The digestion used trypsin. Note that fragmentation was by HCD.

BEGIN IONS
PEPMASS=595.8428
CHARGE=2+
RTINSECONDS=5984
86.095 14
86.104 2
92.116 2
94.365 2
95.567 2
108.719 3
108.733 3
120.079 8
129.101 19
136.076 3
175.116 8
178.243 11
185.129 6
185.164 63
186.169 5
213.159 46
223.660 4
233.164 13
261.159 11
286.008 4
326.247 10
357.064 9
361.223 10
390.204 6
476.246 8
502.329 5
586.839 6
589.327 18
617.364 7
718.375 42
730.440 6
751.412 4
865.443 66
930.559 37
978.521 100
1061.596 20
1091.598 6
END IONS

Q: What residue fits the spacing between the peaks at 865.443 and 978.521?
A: Difference 113.078, in line with leucine or isoleucine (L/I) (residue mass 113.084).

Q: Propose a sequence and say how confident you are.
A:
1. VILFELDSVR (near certain, 99%)

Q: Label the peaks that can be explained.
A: 978.521 [y8], 865.443 [y7], 185.164 [a2], 213.159 [b2], 718.375 [y6], 589.327 [y5], 86.095 [imm L/I], 233.164 [int. LF-CO], 261.159 [int. LF], 326.247 [b3], 361.223 [y3], 120.079 [imm F], 476.246 [y4], 175.116 [y1], 1091.598 [y9], 390.204 [int. LFE], 586.839 [parent-H2O^2], 186.169 [a2+i]
Looks chimeric with: KMSLIDLLTR/2 at m/z 595.35, with 617.364 [y5], 730.440 [y6], 930.559 [y8], 1061.596 [y9]